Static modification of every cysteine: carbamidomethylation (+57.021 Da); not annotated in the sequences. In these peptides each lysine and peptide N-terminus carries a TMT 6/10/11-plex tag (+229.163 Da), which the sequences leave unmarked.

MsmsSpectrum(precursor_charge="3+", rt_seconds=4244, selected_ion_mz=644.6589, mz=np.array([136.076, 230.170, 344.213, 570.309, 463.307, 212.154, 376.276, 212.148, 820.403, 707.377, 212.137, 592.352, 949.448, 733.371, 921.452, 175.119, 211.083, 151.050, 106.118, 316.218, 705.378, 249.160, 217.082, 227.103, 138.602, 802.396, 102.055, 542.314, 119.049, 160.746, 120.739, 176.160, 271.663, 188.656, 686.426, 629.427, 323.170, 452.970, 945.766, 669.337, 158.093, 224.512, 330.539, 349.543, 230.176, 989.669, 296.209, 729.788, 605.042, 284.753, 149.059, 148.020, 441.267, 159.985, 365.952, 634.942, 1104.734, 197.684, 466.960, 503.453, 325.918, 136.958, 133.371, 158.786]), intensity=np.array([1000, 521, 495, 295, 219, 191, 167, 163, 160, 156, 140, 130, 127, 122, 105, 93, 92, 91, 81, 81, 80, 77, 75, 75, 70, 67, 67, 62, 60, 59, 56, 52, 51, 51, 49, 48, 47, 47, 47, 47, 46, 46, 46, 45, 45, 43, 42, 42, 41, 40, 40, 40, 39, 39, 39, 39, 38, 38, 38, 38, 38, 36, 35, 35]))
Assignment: NPEYSEYLDESK - high
Formula: C80[13C]8H132N16[15N]2O30
Precursor mass error: -0.9 ppm
Intensity explained: 61%
Cleavages seen: 10 of 11
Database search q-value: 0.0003
Protein match: Insulator binding factor 1, isoform A (Ibf1, Q9VHG5)
Protein positions: 151-162
Species: Drosophila melanogaster
Precursor neutral mass: 1930.955 Da
Interpreted peaks:
Imm-Y: 136.076
cleaved tag: 230.170
b1: 344.213
b3: 570.309
y2: 463.307
y1: 376.276
b5: 820.403
y4: 707.377
y3: 592.352
b6: 949.448
b4: 733.371
a6: 921.452
a1: 316.218
a4: 705.378
internal SE: 217.082
internal PE: 227.103
b5-H2O: 802.396
Imm-E: 102.055
a3: 542.314
b2: 441.267

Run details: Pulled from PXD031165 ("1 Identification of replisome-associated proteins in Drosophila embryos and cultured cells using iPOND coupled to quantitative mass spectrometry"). Origin (species): Drosophila melanogaster. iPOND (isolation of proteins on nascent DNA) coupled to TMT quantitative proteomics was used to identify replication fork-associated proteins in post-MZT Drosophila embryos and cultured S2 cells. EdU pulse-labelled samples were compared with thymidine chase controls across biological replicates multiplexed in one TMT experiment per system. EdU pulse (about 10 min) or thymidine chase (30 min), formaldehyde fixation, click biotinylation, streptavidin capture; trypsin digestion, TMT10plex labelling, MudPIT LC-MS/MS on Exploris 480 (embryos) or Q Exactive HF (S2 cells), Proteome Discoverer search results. Recorded for this sample: material: whole embryos; time: 3-5 h after egg laying (post-MZT); extract: iPOND streptavidin pull-down of EdU-labelled nascent chromatin; multiplexed conditions: EdU pulse and thymidine chase replicates. The peptides result from digestion with trypsin. Fragmentation technique: HCD.